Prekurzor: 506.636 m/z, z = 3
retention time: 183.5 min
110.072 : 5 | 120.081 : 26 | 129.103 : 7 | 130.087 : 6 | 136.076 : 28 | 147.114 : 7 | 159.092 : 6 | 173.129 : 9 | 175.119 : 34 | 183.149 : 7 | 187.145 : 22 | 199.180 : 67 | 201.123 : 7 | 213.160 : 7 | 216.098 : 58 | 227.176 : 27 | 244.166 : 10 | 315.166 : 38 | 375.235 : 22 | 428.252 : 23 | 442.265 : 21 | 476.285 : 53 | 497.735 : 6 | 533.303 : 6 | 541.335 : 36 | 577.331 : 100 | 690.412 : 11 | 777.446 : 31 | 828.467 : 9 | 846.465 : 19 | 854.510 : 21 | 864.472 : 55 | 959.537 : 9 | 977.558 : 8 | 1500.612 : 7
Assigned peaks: 175.119 (y1 +R) | 375.235 (y3 +SL) | 476.285 (y4 +T) | 577.331 (y5 +T) | 690.412 (y6 +L) | 777.446 (y7 +S) | 864.472 (y8 +S) | 977.558 (y9 +I) | 227.176 (b2 +LI) | 442.265 (b4 +SQ) | 541.335 (b5 +V) | 828.467 (b8 +ISS) | 846.465 (y8-H2O) | 959.537 (y9-H2O) | 199.180 (a2) | 173.129 (internal IS-CO) | 201.123 (internal IS) | 213.160 (internal VI) | 216.098 (internal SQ) | 315.166 (internal SQV) | 428.252 (internal ISQV)
Rank 1: LISQVISSLTTSLR
How sure: 99%
Other possibilities: none
Molecular formula: C66H120N18O22; Calculated mass: 1516.8825 Da; Intensity explained: 80%; Bonds covered: 10 of 13

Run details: Enzyme: trypsin. The measurements were made on Q Exactive.